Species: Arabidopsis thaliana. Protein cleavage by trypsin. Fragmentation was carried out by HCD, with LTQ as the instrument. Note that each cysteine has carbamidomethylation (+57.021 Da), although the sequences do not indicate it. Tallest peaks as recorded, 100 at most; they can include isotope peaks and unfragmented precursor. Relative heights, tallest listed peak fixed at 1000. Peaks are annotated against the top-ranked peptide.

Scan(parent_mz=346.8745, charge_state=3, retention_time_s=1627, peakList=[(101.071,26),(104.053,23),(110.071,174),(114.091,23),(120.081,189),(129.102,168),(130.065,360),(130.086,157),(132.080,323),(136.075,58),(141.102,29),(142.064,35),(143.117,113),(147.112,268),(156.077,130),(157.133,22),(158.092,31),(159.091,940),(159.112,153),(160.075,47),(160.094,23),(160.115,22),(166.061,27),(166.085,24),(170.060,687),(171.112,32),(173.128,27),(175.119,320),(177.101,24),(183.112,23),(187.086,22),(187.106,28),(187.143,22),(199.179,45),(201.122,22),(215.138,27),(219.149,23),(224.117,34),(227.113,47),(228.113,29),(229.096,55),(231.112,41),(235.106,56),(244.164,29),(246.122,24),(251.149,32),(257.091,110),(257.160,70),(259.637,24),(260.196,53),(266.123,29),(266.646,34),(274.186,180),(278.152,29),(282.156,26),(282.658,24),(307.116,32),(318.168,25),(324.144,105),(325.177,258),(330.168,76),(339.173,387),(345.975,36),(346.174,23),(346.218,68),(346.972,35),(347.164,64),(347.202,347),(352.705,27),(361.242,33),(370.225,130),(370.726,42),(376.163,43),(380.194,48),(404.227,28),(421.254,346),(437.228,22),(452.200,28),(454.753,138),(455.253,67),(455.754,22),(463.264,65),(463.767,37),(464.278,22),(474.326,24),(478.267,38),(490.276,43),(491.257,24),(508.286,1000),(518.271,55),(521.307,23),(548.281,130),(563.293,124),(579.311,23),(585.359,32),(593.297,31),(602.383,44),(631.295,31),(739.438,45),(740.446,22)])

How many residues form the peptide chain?
Residues: 8.

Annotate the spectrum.
147.112: y1 +K
260.196: y2 +L
361.242: y3 +T
474.326: y4 +L
602.383: y5 +Q
739.438: y6 +H
370.225: y6^2+
463.264: y7^2+ +W
437.228: b3 +LWH
129.102: y1-H2O
130.086: y1-NH3
585.359: y5-NH3
454.753: y7-NH3^2+
282.156: b2-H2O
452.200: internal WHQ
101.071: imm Q
110.071: imm H
159.091: imm W
160.094: imm W M+1
370.726: y6^2+ M+1
455.253: y7-NH3^2+ M+1
455.754: y7-NH3^2+ M+2
463.767: y7^2+ M+1
740.446: y6 M+1

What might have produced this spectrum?
LWHQLTLK (high, 99%)